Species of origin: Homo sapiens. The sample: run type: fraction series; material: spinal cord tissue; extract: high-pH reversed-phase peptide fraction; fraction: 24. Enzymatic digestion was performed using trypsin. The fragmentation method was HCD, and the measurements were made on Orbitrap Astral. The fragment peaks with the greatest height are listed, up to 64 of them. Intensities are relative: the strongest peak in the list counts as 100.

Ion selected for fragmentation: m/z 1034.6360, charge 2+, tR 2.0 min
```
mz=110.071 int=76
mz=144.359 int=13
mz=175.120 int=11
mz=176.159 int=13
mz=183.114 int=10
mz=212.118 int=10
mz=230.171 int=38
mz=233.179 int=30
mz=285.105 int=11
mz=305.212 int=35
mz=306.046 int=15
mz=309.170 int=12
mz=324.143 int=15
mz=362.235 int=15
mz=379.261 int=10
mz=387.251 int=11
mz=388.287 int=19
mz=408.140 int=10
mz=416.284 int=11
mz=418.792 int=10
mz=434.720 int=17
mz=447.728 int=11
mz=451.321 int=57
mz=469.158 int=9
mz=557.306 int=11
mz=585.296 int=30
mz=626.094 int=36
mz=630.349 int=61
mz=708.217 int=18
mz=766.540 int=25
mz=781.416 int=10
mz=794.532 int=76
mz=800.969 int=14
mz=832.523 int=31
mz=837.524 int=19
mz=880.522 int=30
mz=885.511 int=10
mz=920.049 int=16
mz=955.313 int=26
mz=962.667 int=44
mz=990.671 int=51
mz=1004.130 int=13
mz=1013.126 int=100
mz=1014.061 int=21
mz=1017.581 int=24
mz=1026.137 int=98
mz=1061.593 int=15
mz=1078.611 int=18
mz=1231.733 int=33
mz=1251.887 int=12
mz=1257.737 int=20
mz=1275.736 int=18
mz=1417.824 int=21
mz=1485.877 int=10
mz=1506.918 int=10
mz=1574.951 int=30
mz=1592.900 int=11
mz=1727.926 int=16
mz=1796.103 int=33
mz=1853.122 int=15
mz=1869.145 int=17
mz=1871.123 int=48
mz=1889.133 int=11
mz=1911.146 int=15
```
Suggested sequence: (+304.21)-GK(+304.21)PVPTQ(+0.98)GSRK(+304.21) 65% or (+304.21)-GK(+304.21)PVPTQGSR(+0.98)K(+304.21) 15%
Same sequence; the site is what is uncertain.
Observed mass: 2067.257 Da
Matched peaks for the first candidate: 1026.137 -> p-NH3++, 794.532 -> b2, 451.321 -> y1, 990.671 -> b4, 962.667 -> a4, 305.212 -> intact tag, 880.522 -> y5, 766.540 -> a2, 1257.737 -> y9-NH3, 1078.611 -> y7, 362.235 -> b1, 1061.593 -> y7-NH3, 800.969 -> b10-NH3++